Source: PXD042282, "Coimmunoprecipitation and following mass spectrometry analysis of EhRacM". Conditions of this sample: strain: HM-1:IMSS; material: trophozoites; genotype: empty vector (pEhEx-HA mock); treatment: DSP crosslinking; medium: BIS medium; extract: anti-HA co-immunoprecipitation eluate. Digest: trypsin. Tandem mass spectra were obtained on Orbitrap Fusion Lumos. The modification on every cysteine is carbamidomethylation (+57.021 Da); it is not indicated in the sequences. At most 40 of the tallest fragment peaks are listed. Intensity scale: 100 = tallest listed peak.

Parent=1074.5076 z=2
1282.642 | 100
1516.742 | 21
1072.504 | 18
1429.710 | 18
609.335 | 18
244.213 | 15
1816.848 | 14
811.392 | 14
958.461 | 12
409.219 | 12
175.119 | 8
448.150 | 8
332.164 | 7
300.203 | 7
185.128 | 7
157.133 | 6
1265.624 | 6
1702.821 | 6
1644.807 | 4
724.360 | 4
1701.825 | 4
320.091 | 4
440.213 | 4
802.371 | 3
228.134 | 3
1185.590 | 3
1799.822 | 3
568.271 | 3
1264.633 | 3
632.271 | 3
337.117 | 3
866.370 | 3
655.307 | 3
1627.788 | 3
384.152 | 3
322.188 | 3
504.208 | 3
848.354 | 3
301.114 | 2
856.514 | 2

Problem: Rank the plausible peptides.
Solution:
1) ALM(+15.99)N(+0.98)GQSFPINFSDSISFR (0.98)

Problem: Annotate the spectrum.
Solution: 175.12 y1 +R | 322.19 y2 +F | 409.22 y3 +S | 609.34 y5 +SI | 724.36 y6 +D | 811.39 y7 +S | 958.46 y8 +F | 1072.50 y9 +N | 1185.59 y10 +I | 1282.64 y11 +P | 1429.71 y12 +F | 1516.74 y13 +S | 1644.81 y14 +Q | 1701.83 y15 +G | 1816.85 y16 +N(+0.98) | 185.13 b2 +AL | 332.16 b3 +M(+15.99) | 504.21 b5 +N(+0.98)G | 632.27 b6 +Q | 866.37 b8 +SF | 1264.63 y11-18 | 1265.62 y11-17 | 1627.79 y14-17 | 1799.82 y16-17 | 440.21 b5-64 | 568.27 b6-64 | 655.31 b7-64 | 802.37 b8-64 | 848.35 b8-18 | 157.13 a2 | 228.13 int(IN) | 301.11 int(N(+0.98)GQ) | 320.09 int(M(+15.99)N(+0.98)G) | 448.15 int(M(+15.99)N(+0.98)GQ) | 1702.82 y15 isotope

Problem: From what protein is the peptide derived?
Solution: Unconventional myosin IB (EHI_110810, C4LUC7), residues 885 to 903.

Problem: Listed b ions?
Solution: b2, b3, b5, b6 and b8.